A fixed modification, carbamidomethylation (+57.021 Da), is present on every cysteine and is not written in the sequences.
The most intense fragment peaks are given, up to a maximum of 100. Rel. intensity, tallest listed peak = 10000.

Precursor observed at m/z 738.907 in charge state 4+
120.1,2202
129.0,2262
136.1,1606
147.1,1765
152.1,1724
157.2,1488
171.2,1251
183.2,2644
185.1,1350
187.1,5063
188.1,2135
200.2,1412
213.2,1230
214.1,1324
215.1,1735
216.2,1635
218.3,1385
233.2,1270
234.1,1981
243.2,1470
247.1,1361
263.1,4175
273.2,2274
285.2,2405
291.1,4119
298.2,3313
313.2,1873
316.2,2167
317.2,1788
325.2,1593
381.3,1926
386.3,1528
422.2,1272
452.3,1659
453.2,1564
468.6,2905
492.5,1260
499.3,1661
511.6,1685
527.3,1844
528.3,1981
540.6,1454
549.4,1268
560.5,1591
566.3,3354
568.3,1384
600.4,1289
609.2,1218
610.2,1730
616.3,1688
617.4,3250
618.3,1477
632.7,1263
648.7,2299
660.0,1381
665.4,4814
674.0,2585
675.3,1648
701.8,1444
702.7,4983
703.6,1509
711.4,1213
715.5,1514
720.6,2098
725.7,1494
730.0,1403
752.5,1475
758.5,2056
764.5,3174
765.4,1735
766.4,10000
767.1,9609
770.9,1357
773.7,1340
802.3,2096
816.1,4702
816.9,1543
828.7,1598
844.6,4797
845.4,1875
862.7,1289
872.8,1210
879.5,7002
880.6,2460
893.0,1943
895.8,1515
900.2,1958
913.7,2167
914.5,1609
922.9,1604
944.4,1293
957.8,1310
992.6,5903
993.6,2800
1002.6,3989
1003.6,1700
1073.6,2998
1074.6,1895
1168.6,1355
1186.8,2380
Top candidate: no reliable match

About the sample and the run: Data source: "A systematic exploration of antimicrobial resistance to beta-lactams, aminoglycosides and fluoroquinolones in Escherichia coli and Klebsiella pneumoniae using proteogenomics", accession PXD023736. Organism(s): Escherichia coli. Clinical Escherichia coli and Klebsiella pneumoniae isolates were profiled by whole genome sequencing, broth microdilution susceptibility testing and shotgun proteomics to see which antimicrobial resistance proteins can be detected by LC-MS/MS and explain resistance to beta-lactams, aminoglycosides and fluoroquinolones. Protein abundances, including porins, were compared between resistant and susceptible isolates. Recorded for this sample: material: cell pellet; medium: Mueller-Hinton II broth; time: overnight culture. Protease for the digest: trypsin. MS/MS on Orbitrap Fusion Lumos, fragmentation by HCD. Fragment m/z values are accurate only to about 0.5.